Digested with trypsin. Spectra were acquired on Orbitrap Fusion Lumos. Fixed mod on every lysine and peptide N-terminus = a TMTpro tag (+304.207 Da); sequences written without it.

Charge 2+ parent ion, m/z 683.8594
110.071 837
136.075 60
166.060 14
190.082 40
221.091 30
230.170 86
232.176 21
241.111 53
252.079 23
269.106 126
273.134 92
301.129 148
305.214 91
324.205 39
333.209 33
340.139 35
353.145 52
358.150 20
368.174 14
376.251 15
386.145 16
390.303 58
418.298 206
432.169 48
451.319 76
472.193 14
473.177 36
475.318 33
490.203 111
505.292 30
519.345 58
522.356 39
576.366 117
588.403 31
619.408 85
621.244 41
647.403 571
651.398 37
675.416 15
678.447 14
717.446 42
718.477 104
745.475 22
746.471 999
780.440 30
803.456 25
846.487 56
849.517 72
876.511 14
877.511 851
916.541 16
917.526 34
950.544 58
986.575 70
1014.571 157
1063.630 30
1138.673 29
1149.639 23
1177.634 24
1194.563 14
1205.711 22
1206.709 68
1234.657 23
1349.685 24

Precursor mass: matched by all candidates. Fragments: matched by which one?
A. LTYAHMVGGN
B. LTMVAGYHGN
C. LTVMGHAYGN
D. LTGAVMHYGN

Pick D, LTGAVMHYGN. The counts of b and y ions that match are 5 for A, 7 for B, 7 for C and 13 for D.

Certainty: 99%
Interpreted peaks:
mz,ion
110.071,imm H
136.075,imm Y
190.082,y2
221.091,YG internal
241.111,MH-CO internal
269.106,MH internal
273.134,HY-CO internal
301.129,HY internal
305.214,tag ion
353.145,y3
358.150,HYG internal
368.174,VMH internal
390.303,a1
418.298,b1
432.169,MHY internal
472.193,y4-H2O
473.177,y4-NH3
490.203,y4
519.345,b2
576.366,b3
619.408,a4
621.244,y5
647.403,b4
718.477,a5
746.471,b5
849.517,a6
877.511,b6
986.575,a7
1014.571,b7
1149.639,a8
1177.634,b8
1234.657,b9